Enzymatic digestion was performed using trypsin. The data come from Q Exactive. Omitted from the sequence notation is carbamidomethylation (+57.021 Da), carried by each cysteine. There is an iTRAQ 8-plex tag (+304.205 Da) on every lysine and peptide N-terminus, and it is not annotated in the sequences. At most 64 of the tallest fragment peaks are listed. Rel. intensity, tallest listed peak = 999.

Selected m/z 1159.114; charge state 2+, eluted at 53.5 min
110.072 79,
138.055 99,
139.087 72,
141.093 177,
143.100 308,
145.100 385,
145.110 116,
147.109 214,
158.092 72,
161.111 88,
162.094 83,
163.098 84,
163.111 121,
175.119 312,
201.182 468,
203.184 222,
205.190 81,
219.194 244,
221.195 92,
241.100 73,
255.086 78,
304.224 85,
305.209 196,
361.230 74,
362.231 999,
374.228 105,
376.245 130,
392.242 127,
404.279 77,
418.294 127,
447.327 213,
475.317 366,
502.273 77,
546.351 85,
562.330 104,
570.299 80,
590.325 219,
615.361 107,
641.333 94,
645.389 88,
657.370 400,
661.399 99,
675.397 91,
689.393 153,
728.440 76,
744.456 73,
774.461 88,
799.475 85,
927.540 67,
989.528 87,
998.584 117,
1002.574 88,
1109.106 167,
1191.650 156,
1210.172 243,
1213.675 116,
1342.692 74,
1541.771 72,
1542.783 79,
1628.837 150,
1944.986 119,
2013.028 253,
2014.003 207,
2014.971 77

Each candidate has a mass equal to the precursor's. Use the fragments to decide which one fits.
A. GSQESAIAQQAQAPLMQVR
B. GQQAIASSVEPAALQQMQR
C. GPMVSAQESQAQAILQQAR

Answer: C
Ion types: b and y; matched: 2 for A, 4 for B and 13 for C.

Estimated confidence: 99%
Fragment assignments: y1-NH3 (158.09), y1 (175.12), b1 (362.23), y4 (502.27), a3 (562.33), b3 (590.33), y5 (615.36), a4 (661.40), b4 (689.39), y6 (728.44), y7 (799.48), y8 (927.54), y9 (998.58), y11 (1213.68), y12 (1342.69), y15 (1628.84)